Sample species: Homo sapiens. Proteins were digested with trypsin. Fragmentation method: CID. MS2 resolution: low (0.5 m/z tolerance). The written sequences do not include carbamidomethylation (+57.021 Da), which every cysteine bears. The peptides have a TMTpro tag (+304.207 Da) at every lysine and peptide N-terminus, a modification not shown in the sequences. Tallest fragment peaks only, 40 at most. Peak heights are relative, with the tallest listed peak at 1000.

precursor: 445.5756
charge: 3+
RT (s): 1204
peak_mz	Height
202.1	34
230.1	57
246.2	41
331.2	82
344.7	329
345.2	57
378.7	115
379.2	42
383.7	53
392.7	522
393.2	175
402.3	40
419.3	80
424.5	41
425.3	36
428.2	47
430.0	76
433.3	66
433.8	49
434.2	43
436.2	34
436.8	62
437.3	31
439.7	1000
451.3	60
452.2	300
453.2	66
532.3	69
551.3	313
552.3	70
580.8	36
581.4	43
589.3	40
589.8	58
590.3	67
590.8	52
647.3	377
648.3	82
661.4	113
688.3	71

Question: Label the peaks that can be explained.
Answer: 439.7 (precursor-H2O+++), 392.7 (b4++), 647.3 (b3), 344.7 (y5++), 551.3 (y4), 452.2 (y3), 648.3 (b3 isotope), 419.3 (b1), 688.3 (y5), 552.3 (y4 isotope), 532.3 (b2), 453.2 (y3 isotope), 402.3 (y6++), 580.8 (b7++)

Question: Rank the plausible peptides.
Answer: NLDHVYNR, probability 99%

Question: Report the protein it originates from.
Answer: Leukocyte antigen CD37 (CD37, P11049), residues 269 to 276.

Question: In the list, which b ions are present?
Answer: b1, b2, b3, b4 and b7.

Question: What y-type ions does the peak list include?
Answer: y3, y4, y5 and y6.